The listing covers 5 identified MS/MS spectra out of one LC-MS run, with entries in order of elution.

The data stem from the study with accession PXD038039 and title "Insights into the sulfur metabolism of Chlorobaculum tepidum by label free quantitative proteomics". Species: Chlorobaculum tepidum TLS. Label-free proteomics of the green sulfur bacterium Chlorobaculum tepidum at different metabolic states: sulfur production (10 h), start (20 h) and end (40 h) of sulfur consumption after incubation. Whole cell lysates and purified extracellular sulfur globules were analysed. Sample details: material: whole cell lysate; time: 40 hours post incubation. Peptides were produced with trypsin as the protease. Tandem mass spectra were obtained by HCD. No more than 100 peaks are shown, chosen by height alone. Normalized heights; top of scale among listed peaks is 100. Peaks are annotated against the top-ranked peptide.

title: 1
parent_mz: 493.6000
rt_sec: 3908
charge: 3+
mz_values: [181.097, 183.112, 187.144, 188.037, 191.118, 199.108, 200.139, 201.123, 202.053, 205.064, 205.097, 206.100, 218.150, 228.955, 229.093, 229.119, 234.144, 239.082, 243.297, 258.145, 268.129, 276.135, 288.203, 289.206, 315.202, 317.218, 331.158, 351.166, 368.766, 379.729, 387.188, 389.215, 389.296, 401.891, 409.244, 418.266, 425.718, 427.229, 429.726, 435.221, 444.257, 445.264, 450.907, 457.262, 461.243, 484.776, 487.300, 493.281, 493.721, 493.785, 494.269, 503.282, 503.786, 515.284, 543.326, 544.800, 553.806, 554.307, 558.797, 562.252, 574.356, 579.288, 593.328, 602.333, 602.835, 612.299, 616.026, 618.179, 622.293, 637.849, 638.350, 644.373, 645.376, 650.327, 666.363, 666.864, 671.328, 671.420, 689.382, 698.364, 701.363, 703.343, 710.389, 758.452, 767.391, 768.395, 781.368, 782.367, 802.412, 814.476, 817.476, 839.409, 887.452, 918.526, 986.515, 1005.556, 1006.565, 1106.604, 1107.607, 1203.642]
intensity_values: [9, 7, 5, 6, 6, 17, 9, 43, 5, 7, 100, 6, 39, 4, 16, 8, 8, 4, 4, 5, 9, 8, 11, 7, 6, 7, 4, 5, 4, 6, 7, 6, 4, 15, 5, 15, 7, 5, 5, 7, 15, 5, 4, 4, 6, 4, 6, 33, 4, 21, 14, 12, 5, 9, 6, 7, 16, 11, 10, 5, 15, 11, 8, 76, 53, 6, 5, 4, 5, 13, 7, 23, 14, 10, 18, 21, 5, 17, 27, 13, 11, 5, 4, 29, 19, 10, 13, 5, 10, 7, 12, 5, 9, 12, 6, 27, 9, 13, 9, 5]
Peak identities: 218.150 is y2 | 317.218 is y3 | 418.266 is y4 | 574.356 is y6 | 689.382 is y7 | 817.476 is y8 | 409.244 is y8^2 | 918.526 is y9 | 1005.556 is y10 | 503.282 is y10^2 | 1106.604 is y11 | 553.806 is y11^2 | 602.333 is y12^2 | 401.891 is y12^3 | 637.849 is y13^2 | 666.363 is y14^2 | 205.097 is b2 | 276.135 is b3 | 200.139 is y2-H2O | 201.123 is y2-NH3 | 544.800 is y11-H2O^2 | 593.328 is y12-H2O^2 | 181.097 is internal-PT-H2O | 199.108 is internal-PT | 258.145 is internal-GVT | 387.188 is internal-PTST | 515.284 is internal-PTSTK | 206.100 is b2 isotope | 503.786 is y10^2 isotope | 554.307 is y11^2 isotope | 602.835 is y12^2 isotope | 638.350 is y13^2 isotope | 666.864 is y14^2 isotope | 1006.565 is y10 isotope | 1107.607 is y11 isotope
Best hit: FGAPTSTKDGVTVAK
Estimated confidence: 99%
Alternatives: none
Apparently also in the isolation window: NGGITVPTAR, charge 2, m/z 493.28; its peaks: 229.093 is b3 | 444.257 is y4 | 543.326 is y5 | 644.373 is y6 | 814.476 is y8

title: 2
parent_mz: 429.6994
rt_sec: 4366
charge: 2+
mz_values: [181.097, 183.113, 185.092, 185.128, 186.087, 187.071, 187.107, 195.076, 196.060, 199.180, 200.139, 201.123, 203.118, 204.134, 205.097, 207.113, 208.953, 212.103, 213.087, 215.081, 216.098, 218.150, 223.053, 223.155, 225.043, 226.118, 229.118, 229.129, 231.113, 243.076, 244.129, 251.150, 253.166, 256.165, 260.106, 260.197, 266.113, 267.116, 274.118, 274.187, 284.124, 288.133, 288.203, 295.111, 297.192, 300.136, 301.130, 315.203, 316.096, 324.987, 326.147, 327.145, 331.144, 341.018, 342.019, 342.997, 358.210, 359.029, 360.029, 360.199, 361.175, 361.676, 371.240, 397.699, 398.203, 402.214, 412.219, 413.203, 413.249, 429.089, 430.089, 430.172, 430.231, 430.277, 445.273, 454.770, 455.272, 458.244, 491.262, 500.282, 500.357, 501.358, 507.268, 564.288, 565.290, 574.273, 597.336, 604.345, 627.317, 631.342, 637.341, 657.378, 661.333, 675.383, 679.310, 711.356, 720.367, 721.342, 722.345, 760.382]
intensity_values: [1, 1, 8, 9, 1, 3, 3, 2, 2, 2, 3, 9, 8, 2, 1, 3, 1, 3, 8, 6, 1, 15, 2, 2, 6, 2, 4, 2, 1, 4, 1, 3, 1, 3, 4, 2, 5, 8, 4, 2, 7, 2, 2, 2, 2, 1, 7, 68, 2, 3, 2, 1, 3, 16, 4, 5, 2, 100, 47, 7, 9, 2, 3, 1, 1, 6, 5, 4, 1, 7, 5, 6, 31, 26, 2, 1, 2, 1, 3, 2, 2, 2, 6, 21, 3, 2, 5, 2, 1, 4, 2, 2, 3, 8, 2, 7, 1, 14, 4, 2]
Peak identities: 360.199 is y3 | 507.268 is y4 | 564.288 is y5 | 711.356 is y6 | 295.111 is b2 | 231.113 is b2-CH4SO | 288.133 is b3-CH4SO | 267.116 is a2 | 397.699 is precursor-CH4SO^2 | 398.203 is precursor-CH4SO^2 isotope | 565.290 is y5 isotope
Best hit: M[Oxidation]FGFGQR
Estimated confidence: 90%
Alternatives: none

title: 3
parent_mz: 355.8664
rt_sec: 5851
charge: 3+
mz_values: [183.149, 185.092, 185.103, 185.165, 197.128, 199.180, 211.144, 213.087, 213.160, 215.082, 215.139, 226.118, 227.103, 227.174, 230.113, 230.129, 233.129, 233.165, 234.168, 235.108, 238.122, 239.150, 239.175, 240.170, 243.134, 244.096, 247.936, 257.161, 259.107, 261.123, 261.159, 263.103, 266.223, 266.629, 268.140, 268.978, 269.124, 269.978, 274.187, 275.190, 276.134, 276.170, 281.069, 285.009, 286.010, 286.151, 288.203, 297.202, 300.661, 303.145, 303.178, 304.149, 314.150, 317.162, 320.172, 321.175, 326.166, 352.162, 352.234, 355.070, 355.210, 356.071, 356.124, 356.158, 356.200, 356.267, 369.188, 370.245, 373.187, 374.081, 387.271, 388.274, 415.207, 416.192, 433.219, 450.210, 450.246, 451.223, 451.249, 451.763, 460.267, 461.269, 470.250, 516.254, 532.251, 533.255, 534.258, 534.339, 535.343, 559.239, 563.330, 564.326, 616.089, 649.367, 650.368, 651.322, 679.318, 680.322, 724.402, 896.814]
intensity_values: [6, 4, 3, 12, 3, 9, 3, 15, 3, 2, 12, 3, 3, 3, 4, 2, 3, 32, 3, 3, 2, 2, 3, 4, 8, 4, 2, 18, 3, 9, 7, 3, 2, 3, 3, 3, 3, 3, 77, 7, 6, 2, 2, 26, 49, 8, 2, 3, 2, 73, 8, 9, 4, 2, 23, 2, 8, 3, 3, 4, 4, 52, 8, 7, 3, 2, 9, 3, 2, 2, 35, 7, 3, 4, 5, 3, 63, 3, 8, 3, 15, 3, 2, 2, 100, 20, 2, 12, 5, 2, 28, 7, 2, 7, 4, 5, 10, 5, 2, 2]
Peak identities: 274.187 is y2 | 387.271 is y3 | 534.339 is y4 | 649.367 is y5 | 451.763 is y7^2 | 320.172 is b2 | 532.251 is b4 | 266.629 is b4^2 | 679.318 is b5 | 257.161 is y2-NH3 | 370.245 is y3-NH3 | 303.145 is b2-NH3 | 651.322 is a5 | 185.092 is internal-PD-CO | 185.165 is internal-LV-CO | 213.087 is internal-PD | 213.160 is internal-LV | 233.165 is internal-FL-CO | 235.108 is internal-DF-CO | 261.159 is internal-FL | 263.103 is internal-DF | 369.188 is internal-RPD | 516.254 is internal-RPDF | 234.168 is internal-FL-CO isotope | 275.190 is y2 isotope | 304.149 is b2-NH3 isotope | 321.175 is b2 isotope | 388.274 is y3 isotope | 533.255 is b4 isotope | 534.258 is b4 2nd isotope | 535.343 is y4 isotope | 650.368 is y5 isotope | 680.322 is b5 isotope
Best hit: YRPDFLVR
Estimated confidence: 99%
Alternatives: none

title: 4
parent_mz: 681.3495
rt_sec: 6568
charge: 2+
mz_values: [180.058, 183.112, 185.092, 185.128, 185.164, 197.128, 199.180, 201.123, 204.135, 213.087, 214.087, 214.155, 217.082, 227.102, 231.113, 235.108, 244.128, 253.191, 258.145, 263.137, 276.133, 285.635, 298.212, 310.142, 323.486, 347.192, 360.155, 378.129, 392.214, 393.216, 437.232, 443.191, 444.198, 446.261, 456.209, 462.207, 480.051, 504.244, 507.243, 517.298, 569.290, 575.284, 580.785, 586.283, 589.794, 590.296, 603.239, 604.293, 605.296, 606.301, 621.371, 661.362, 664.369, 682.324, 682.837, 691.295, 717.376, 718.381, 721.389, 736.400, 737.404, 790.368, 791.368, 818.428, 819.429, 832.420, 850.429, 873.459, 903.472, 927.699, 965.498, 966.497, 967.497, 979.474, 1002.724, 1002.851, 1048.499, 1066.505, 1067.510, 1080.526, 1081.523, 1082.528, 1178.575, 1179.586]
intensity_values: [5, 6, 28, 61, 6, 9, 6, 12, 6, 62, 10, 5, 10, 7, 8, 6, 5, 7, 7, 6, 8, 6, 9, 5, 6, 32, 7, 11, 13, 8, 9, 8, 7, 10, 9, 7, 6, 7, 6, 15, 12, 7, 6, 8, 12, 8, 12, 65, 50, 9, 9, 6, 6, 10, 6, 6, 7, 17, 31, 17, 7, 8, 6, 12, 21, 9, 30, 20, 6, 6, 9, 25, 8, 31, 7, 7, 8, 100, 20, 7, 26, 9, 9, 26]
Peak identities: 204.135 is y2 | 392.214 is y4 | 507.243 is y5 | 604.293 is y6 | 717.376 is y7 | 818.428 is y8 | 965.498 is y9 | 1080.526 is y10 | 185.128 is b2 | 586.283 is y6-H2O | 580.785 is y11-NH3^2 | 605.296 is y6 isotope | 606.301 is y6 2nd isotope
Best hit: IAPDFTLPDSTGK
Estimated confidence: 99%
Alternatives: none

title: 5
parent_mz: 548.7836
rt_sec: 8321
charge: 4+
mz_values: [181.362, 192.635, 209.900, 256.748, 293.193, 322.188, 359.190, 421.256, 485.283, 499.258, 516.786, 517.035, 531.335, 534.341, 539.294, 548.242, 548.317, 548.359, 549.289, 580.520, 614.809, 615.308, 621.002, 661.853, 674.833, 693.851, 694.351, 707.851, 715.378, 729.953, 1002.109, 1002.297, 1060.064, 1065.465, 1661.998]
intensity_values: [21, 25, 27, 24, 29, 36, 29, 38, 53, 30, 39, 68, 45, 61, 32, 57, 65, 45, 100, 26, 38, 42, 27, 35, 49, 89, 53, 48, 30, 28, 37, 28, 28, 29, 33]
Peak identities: 322.188 is y2 | 421.256 is y3 | 534.341 is y4 | 499.258 is b5 | 614.809 is b11^2 | 707.851 is b12^2 | 615.308 is b11^2 isotope
Best hit: ARVDGVTERPM[Oxidation]WPM[Oxidation]IVFR
Estimated confidence: 90%
Alternatives: none